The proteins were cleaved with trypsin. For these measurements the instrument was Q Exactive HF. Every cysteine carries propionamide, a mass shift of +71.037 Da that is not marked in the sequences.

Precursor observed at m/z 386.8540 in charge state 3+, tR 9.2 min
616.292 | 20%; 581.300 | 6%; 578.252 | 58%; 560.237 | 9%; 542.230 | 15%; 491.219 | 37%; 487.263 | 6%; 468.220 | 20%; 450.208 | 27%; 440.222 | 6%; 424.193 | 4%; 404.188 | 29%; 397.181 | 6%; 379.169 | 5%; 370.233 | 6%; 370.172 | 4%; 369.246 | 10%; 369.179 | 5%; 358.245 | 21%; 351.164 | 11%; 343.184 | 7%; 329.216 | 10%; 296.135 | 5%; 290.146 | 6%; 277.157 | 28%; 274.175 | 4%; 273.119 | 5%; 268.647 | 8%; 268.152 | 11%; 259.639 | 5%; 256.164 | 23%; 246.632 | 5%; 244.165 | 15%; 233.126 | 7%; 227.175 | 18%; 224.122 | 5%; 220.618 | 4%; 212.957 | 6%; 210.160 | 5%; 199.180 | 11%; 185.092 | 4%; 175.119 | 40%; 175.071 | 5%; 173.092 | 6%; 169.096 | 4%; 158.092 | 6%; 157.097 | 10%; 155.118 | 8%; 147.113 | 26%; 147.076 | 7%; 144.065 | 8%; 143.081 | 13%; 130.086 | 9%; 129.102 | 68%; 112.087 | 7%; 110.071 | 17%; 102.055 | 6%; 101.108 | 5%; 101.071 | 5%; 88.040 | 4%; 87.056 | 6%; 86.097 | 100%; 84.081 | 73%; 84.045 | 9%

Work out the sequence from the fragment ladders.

The precursor is at m/z 386.8540, its charge is 3+, and its neutral mass is 1157.540 Da.

Start at 19.018 (water plus a proton) and follow the y series from the C-terminus:
y1 175.119: +156.101 = R
y2 290.146: +115.027 = D
y3 404.188: +114.042 = N
y4 491.219: +87.031 = S
y5 578.252: +87.033 = S
Step from the last y ion to MH+: 580.30 = unidentified residues

b-ion ladder, read starting at the N-terminus, from a single proton (1.007):
b ion 296.135: +295.128 = unidentified residues
b ion 397.181: +101.046 = T
b ion 468.220: +71.039 = A
b ion 581.300: +113.080 = L/I

That gives (295.128 Da)TALSSNDR; these steps do not settle the rest. L is written for L/I.

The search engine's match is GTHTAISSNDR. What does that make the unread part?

The gap of 295.128 is GTH, calculated 295.128.
Total: 1157.543 Da calculated, 1157.540 Da from the precursor.

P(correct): 99%
Peak annotations: 86.097 is imm L/I | 87.056 is imm N | 88.040 is imm D | 110.071 is imm H | 112.087 is imm R-NH3 | 147.076 is SS-CO internal | 158.092 is y1-NH3 | 173.092 is TA internal | 175.071 is SS internal | 175.119 is y1 | 273.119 is y2-NH3 | 290.146 is y2 | 296.135 is b3 | 369.179 is b8-H2O^2 | 379.169 is b4-H2O | 397.181 is b4 | 404.188 is y3 | 440.222 is a5 | 450.208 is b5-H2O | 468.220 is b5 | 491.219 is y4 | 560.237 is y5-H2O | 578.252 is y5 | 581.300 is b6